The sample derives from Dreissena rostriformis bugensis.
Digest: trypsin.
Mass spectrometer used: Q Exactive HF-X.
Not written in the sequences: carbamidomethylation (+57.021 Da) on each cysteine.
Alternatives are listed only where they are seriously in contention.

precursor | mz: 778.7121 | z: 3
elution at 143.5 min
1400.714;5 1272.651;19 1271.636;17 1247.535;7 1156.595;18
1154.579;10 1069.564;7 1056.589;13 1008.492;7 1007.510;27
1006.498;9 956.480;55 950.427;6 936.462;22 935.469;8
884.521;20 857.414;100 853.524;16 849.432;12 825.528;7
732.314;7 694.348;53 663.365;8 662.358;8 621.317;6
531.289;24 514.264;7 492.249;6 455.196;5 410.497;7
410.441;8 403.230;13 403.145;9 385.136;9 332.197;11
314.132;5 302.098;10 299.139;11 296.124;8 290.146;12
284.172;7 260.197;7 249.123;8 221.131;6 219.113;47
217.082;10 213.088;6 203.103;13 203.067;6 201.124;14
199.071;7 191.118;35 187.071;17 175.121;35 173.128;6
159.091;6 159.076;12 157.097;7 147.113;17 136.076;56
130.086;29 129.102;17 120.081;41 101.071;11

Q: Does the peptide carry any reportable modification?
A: Modifications to report: none.

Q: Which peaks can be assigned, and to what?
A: 175.121 (y1 +R), 290.146 (y2 +D), 403.230 (y3 +L), 531.289 (y4 +Q), 694.348 (y5 +Y), 857.414 (y6 +Y), 956.480 (y7 +V), 1069.564 (y8 +L), 1156.595 (y9 +S), 1271.636 (y10 +D), 219.113 (b2 +AF), 332.197 (b3 +L), 950.427 (b9), 514.264 (y4-NH3), 1247.535 (b12-H2O), 191.118 (a2), 173.128 (int(LS-CO)), 201.124 (int(LS)), 203.067 (int(SD)), 101.071 (Imm-Q), 120.081 (Imm-F), 136.076 (Imm-Y)

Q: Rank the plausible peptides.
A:
* AFLSSSDQNLDSLVYYQLDR (99%)

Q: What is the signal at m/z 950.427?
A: For m/z 950.427, the assignment is b9: the first 9 residues (AFLSSSDQN), charge 1+.

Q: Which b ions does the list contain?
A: b2, b3 and b9.